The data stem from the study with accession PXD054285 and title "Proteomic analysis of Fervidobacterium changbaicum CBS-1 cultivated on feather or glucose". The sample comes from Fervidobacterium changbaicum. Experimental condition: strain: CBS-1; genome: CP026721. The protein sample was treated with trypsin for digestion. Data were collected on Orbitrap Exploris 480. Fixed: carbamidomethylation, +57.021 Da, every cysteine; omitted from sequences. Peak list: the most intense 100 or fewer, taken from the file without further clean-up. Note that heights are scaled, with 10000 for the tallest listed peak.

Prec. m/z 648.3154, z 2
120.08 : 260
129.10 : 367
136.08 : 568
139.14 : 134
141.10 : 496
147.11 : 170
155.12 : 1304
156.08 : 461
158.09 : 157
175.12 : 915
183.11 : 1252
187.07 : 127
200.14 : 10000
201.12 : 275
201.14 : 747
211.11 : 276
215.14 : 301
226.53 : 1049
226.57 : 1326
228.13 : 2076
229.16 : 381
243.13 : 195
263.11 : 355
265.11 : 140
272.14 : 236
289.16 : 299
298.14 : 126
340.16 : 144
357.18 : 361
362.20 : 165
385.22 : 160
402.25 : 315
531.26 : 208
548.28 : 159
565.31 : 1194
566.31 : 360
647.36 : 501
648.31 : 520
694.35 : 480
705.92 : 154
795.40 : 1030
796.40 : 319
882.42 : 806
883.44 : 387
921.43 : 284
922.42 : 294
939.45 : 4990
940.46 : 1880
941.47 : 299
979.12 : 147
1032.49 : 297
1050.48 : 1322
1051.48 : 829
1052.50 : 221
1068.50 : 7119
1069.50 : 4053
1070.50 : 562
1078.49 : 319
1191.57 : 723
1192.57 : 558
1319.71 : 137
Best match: NIEGSTEYLNR, near certain
Modifications: none | Theoretical neutral mass: 1294.6153 Da | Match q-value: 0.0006 | Organism: Fervidobacterium changbaicum | Stretches of unproven order: N1-I2, G4-S5
Peak labels: 175.12 (y1 +R), 289.16 (y2 +N), 402.25 (y3 +L), 565.31 (y4 +Y), 694.35 (y5 +E), 795.40 (y6 +T), 939.45 (y8 +GS), 1068.50 (y9 +E), 228.13 (b2 +NI), 357.18 (b3 +E), 158.09 (y1-NH3), 272.14 (y2-NH3), 385.22 (y3-NH3), 548.28 (y4-NH3), 922.42 (y8-NH3), 1050.48 (y9-H2O), 211.11 (b2-NH3), 200.14 (a2), 648.31 (p 2+), 187.07 (internal-EG), 215.14 (internal-IE-CO), 243.13 (internal-IE), 136.08 (immonium Y), 201.14 (a2 iso1), 566.31 (y4 iso1), 796.40 (y6 iso1), 940.46 (y8 iso1), 1051.48 (y9-H2O iso1), 1069.50 (y9 iso1), 1070.50 (y9 iso2)